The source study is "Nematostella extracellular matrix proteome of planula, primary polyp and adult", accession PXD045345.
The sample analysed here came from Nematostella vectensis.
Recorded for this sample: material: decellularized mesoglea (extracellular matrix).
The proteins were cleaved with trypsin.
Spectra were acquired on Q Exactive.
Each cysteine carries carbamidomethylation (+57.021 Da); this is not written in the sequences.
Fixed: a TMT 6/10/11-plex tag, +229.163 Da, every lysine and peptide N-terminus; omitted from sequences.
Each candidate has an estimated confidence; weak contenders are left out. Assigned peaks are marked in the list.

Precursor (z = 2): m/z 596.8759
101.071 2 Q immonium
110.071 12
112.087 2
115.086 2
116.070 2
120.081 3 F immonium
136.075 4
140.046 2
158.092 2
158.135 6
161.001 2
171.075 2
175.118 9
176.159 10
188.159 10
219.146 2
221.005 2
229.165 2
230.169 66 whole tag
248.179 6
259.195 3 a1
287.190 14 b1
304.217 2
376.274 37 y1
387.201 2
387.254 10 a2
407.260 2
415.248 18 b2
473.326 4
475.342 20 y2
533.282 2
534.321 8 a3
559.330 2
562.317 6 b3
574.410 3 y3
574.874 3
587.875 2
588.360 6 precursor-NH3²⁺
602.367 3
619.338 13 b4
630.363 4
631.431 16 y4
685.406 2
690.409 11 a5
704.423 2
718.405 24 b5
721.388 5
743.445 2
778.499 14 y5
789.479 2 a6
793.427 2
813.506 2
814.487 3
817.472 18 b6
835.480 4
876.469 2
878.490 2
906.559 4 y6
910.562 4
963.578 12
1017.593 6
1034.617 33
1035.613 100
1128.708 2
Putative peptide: GQFGVVK (prob. 0.40) / GFQGVVK (prob. 0.35)
These differ by one swap of neighbours.
Measured neutral mass: 1191.737 Da